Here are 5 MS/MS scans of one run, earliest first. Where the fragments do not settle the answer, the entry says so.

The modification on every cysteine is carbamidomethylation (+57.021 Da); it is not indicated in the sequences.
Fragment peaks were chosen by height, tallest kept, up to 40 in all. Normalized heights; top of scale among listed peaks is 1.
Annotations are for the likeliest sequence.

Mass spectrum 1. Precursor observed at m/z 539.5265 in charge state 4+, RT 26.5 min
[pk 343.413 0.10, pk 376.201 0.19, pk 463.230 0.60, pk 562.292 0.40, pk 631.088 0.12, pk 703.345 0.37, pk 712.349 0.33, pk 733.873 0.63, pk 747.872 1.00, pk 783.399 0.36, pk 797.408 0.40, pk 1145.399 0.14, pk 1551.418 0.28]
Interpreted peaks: 733.87 = b13²⁺; 747.87 = y13²⁺; 783.40 = y14²⁺
What it could be:
1) TLCSKAENARLVVEIDNAK, carrying an aluminium ion in place of three protons (+23.958 Da) at an undetermined site [toss-up]

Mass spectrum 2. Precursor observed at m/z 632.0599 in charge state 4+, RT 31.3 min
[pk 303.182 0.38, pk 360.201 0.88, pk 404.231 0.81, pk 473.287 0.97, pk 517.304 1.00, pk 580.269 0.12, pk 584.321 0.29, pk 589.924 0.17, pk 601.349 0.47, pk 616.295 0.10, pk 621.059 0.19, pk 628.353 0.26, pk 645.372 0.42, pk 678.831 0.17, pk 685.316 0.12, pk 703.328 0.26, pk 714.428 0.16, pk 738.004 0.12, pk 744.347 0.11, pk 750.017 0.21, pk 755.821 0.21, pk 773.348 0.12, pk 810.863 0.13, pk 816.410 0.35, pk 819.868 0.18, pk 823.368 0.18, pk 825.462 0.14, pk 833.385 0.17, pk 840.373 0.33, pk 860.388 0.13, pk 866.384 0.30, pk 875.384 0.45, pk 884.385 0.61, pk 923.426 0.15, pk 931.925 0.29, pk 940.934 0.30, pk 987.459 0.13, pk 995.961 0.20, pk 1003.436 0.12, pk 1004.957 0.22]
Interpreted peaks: 303.18 = y3; 404.23 = y4; 517.30 = y5; 589.92 = b15³⁺; 616.30 = b6; 628.35 = y6-NH3; 645.37 = y6; 685.32 = b7-H2O; 703.33 = b7; 810.86 = b14-H2O²⁺; 816.41 = b8; 819.87 = b14²⁺; 875.38 = b15-H2O²⁺; 884.39 = b15²⁺; 931.93 = b16-H2O²⁺; 940.93 = b16²⁺; 995.96 = b17-H2O²⁺; 1004.96 = b17²⁺
What it could be:
1) SKAEAESLYQSKYEELQITAGR and an aluminium ion in place of three protons (+23.958 Da), position not fixed by the fragments [toss-up]

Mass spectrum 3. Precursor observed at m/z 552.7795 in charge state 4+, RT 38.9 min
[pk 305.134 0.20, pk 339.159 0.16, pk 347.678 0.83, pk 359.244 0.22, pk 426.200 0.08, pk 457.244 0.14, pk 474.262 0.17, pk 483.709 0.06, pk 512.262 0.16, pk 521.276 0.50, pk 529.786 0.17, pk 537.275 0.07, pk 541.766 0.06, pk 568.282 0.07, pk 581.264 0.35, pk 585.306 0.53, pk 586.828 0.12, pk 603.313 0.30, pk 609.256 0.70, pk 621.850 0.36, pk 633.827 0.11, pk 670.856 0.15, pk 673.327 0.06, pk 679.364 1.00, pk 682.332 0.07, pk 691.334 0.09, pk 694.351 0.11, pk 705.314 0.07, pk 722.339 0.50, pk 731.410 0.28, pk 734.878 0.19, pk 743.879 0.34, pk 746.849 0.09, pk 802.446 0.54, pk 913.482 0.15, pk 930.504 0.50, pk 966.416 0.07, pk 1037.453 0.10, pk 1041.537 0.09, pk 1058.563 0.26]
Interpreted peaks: 305.13 = b5²⁺; 359.24 = y3; 426.20 = b7²⁺; 457.24 = y4-NH3; 474.26 = y4; 483.71 = b8²⁺; 521.28 = y9-NH3²⁺; 529.79 = y9²⁺; 581.26 = a5; 585.31 = y5-H2O; 603.31 = y5; 609.26 = b5; 621.85 = y11²⁺; 670.86 = y12-NH3²⁺; 679.36 = y12²⁺; 694.35 = a6; 705.31 = b6-NH3; 722.34 = b6; 731.41 = y6; 734.88 = y13-H2O²⁺; 743.88 = y13²⁺; 802.45 = y7; 913.48 = y8-NH3; 930.50 = y8; 966.42 = b8; 1037.45 = b9; 1041.54 = y9-NH3; 1058.56 = y9
What it could be:
1) NKLNDLEDALQQAKEDLAR with an aluminium ion in place of three protons (+23.958 Da) (unlocalised) [very likely]

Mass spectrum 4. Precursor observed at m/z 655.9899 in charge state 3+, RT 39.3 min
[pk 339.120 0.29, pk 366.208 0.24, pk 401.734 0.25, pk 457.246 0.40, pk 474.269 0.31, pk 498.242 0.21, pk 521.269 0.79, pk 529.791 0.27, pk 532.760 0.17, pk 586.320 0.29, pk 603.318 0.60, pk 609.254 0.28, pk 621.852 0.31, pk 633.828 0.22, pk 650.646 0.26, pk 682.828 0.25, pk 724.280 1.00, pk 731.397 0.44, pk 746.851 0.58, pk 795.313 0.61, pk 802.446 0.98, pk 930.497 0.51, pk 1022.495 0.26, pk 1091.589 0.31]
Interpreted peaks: 339.12 = a3; 366.21 = y6²⁺; 401.73 = y7²⁺; 457.25 = y4-NH3; 474.27 = y4; 521.27 = y9-NH3²⁺; 529.79 = y9²⁺; 586.32 = y10²⁺; 603.32 = y5; 609.25 = b5; 621.85 = y11²⁺; 724.28 = b6; 731.40 = y6; 746.85 = b13²⁺; 795.31 = b7; 802.45 = y7; 930.50 = y8
What it could be:
1) LNDLEDALQQAKEDLAR plus an aluminium ion in place of three protons (+23.958 Da), site not determined [very likely]

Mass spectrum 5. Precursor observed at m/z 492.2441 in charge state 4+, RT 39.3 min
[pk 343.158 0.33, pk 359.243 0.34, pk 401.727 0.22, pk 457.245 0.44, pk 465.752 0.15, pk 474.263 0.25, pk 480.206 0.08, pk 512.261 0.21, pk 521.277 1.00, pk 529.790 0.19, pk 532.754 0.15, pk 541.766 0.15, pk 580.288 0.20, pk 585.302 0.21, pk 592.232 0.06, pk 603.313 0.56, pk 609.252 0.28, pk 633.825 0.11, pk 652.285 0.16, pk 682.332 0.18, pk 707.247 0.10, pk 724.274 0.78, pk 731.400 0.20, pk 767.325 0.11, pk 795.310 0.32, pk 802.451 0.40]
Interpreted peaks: 343.16 = b3; 359.24 = y3; 401.73 = y7²⁺; 457.25 = y4-NH3; 465.75 = y8²⁺; 474.26 = y4; 521.28 = y9-NH3²⁺; 529.79 = y9²⁺; 580.29 = y15³⁺; 585.30 = y5-H2O; 592.23 = b5-NH3; 603.31 = y5; 609.25 = b5; 682.33 = b12²⁺; 707.25 = b6-NH3; 724.27 = b6; 731.40 = y6; 795.31 = b7; 802.45 = y7
What it could be:
1) LNDLEDALQQAKEDLAR, carrying an aluminium ion in place of three protons (+23.958 Da) at an undetermined site [very likely]

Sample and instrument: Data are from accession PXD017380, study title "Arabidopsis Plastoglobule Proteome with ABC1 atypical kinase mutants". This one is from Arabidopsis thaliana. Conditions of this sample: strain: Col-0; time: 2.5 weeks growth; medium: soil, 16 hour photoperiod. Digestion protease: trypsin. Measurements were performed with Q Exactive as the instrument.